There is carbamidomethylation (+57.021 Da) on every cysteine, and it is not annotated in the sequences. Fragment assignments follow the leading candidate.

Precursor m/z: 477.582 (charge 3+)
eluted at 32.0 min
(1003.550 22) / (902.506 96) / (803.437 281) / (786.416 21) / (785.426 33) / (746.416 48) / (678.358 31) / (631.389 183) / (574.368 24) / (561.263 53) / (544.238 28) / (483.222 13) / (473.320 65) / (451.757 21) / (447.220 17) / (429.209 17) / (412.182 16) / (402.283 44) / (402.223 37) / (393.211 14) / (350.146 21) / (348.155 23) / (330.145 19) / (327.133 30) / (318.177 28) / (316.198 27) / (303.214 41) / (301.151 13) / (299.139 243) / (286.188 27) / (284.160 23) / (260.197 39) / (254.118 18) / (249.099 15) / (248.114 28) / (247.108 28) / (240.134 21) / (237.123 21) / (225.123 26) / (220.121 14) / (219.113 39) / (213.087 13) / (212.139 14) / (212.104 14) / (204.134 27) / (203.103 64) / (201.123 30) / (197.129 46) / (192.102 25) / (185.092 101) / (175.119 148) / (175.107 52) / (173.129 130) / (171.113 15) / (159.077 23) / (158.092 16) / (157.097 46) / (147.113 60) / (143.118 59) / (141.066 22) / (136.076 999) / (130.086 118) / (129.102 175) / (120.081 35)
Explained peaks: 175.119 (y1) | 303.214 (y2) | 402.283 (y3) | 473.320 (y4) | 574.368 (y5) | 631.389 (y6) | 316.198 (y6^2) | 746.416 (y7) | 803.437 (y8) | 402.223 (y8^2) | 902.506 (y9) | 451.757 (y9^2) | 1003.550 (y10) | 327.133 (b2) | 158.092 (y1-17) | 286.188 (y2-17) | 785.426 (y8-18) | 786.416 (y8-17) | 299.139 (a2) | 129.102 (int(VG-28)) | 141.066 (int(GT-18)) | 143.118 (int(AV-28)) | 157.097 (int(VG)) | 159.077 (int(GT)) | 171.113 (int(AV)) | 173.129 (int(TV-28)) | 175.107 (int(TT-28)) | 185.092 (int(TT-18)) | 201.123 (int(TV)) | 203.103 (int(TT)) | 136.076 (immonium Y)
Likeliest peptide: YYTTVGN(deam)GTAVKR
Chance of being right: 99%
PTMs: deamidation on N7; Formula: C63H99N17O21; Order not shown by the fragments: none

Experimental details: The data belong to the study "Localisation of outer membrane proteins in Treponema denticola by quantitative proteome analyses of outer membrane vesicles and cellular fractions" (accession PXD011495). The origin of the sample is Treponema denticola ATCC 35405. The sample: strain: ATCC 35405. The sample was digested using trypsin. Fragmentation: HCD; instrument: Q Exactive.